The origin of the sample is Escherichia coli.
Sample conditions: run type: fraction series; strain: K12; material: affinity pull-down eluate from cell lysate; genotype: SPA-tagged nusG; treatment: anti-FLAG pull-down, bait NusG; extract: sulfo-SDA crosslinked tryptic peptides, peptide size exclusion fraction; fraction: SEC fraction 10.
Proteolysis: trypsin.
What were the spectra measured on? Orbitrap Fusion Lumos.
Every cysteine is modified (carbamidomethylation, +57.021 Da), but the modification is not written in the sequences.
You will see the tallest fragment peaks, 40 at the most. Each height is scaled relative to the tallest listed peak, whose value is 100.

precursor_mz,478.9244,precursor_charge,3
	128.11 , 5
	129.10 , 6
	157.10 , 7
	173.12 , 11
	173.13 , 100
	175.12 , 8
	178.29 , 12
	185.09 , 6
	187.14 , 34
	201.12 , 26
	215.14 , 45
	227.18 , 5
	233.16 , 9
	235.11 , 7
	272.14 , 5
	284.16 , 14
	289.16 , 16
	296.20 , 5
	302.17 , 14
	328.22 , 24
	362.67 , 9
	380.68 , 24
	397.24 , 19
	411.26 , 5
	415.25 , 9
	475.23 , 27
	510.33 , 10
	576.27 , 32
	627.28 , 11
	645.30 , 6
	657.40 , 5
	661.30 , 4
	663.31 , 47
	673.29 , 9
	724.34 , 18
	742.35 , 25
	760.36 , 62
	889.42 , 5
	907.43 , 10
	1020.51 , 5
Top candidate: TVTLLFPSTGENR
Probability: 0.99
Mods: none | Chemical formula: C63H103N17O21 | Explained intensity: 85% | Bond coverage: 10 of 12 | Protein: RNA polymerase-associated protein RapA (rapA, P60241) | Species: Escherichia coli | Measured neutral mass: 1433.751 Da | Order taken from the database: T1-V2, G10-E11
Assigned peaks: 157.10 [internal PS-CO], 173.13 [a2], 175.12 [y1], 185.09 [internal PS], 187.14 [internal TL-CO], 201.12 [b2], 215.14 [internal TL], 227.18 [internal LL], 272.14 [y2-NH3], 284.16 [b3-H2O], 289.16 [y2], 302.17 [b3], 328.22 [internal TLL], 380.68 [y7(2+)], 397.24 [b4-H2O], 415.25 [b4], 475.23 [y4], 510.33 [b5-H2O], 576.27 [y5], 645.30 [y6-H2O], 657.40 [b6-H2O], 663.31 [y6], 742.35 [y7-H2O], 760.36 [y7], 889.42 [y8-H2O], 907.43 [y8], 1020.51 [y9]